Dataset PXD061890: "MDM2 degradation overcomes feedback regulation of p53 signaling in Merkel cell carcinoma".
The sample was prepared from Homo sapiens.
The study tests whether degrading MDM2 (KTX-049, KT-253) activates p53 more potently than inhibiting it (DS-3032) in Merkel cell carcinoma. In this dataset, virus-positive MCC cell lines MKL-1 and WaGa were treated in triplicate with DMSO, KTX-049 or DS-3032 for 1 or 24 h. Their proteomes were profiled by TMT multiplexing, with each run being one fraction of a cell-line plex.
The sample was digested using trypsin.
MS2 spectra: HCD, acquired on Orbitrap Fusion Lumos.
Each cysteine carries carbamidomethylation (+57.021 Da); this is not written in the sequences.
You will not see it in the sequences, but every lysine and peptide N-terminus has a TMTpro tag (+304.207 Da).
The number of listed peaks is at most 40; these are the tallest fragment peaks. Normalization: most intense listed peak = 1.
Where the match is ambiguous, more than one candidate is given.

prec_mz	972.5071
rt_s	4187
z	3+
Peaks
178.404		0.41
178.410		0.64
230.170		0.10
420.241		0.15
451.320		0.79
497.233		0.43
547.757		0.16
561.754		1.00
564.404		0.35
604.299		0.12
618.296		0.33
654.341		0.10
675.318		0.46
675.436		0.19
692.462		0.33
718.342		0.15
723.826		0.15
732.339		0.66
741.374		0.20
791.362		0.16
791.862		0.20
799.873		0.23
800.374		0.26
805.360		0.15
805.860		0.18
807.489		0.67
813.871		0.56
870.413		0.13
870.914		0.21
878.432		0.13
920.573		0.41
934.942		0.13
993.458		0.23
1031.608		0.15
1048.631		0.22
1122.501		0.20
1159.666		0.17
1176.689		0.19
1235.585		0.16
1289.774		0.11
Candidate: DFSSHDEINNYLQQIDQLK - 99%
Molecular formula: C116[13C]14H201N29[15N]4O42; Error: +1.3 ppm; Intensity explained: 78%; Backbone bonds with an ion: 17 of 18; From protein: Golgin subfamily B member 1 (GOLGB1, Q14789); Location: 1828-1846; Taxon: Homo sapiens
Marked peaks: b1 = 420.241 | y1 = 451.320 | b6²⁺ = 497.233 | b7²⁺ = 561.754 | y2 = 564.404 | b8²⁺ = 618.296 | b3 = 654.341 | b9²⁺ = 675.318 | y3-NH3 = 675.436 | y3 = 692.462 | b10-NH3²⁺ = 723.826 | b10²⁺ = 732.339 | b4 = 741.374 | b11-NH3²⁺ = 805.360 | b11-NH3²⁺ M+1 = 805.860 | y4 = 807.489 | b11²⁺ = 813.871 | b12²⁺ = 870.413 | b12²⁺ M+1 = 870.914 | b5 = 878.432 | y5 = 920.573 | b6 = 993.458 | y6-NH3 = 1031.608 | y6 = 1048.631 | b7 = 1122.501 | y7-NH3 = 1159.666 | y7 = 1176.689 | b8 = 1235.585 | y8 = 1289.774